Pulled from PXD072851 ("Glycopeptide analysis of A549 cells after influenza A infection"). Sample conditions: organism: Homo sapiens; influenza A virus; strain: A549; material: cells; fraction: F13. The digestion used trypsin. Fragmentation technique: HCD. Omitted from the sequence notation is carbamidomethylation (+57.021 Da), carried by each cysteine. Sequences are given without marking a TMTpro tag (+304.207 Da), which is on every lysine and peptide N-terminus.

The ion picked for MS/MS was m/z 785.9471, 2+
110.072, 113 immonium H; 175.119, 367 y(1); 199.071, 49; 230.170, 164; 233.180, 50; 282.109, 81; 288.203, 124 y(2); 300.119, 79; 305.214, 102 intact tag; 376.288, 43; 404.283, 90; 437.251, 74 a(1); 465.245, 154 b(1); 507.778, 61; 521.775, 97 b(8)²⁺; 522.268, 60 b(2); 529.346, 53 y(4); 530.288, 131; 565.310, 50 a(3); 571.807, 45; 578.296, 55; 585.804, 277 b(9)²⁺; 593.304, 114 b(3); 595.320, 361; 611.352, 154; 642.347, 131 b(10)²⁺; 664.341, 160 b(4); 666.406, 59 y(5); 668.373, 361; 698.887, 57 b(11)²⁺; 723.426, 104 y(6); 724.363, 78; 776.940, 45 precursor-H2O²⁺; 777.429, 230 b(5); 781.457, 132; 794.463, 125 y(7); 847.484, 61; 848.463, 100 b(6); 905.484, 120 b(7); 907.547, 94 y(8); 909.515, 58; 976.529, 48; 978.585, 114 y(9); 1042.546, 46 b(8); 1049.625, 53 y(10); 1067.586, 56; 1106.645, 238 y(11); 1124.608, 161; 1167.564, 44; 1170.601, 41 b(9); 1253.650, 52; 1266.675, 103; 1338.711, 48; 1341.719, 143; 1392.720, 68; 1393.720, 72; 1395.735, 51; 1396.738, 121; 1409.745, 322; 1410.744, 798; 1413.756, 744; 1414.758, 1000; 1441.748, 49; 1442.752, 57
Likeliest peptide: CGAALAGHQLIR
Probability correct: 99%
Modified residues: only the fixed ones; Formula: C61[13C]7H116N20[15N]2O18S; Calculated mass: 1569.8734 Da; Error: +4.0 ppm; Intensity explained: 36%; Protein: DNA-dependent protein kinase catalytic subunit (PRKDC, P78527); Location: 25-36; Taxon: Homo sapiens; Precursor neutral mass: 1569.880 Da